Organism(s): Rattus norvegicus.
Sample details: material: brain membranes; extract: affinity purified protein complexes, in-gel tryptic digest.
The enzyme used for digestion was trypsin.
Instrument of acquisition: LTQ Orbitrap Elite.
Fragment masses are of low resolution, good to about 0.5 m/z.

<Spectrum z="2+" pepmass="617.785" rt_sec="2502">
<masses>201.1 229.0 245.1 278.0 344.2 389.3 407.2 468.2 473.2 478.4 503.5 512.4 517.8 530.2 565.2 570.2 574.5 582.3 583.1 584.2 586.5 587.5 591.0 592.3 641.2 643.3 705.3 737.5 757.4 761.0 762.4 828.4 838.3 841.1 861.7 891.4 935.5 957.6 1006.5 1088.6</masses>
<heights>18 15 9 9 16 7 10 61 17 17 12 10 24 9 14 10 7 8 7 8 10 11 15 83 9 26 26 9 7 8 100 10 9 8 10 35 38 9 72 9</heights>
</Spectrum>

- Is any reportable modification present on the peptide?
  None.

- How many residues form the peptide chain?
  It contains 11 residues.

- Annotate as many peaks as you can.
  762.4: y7, 592.3: y5, 1006.5: y9, 891.4: y8, 705.3: y6, 643.3: b6, 201.1: a2, 478.4: y4, 473.2: b4, 344.2: b3, 229.0: b2, 828.4: b8, 407.2: y3, 1088.6: b10, 530.2: b5, 574.5: y5-H2O, 389.3: y3-H2O, 757.4: b7

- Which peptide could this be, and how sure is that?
  DLDEGINAEMK (almost certain)

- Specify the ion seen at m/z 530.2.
  Ion b5 is the peak at m/z 530.2: the first 5 residues (DLDEG), charge 1+.

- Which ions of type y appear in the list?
  y3, y4, y5, y6, y7, y8 and y9.

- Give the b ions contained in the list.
  b2, b3, b4, b5, b6, b7, b8 and b10.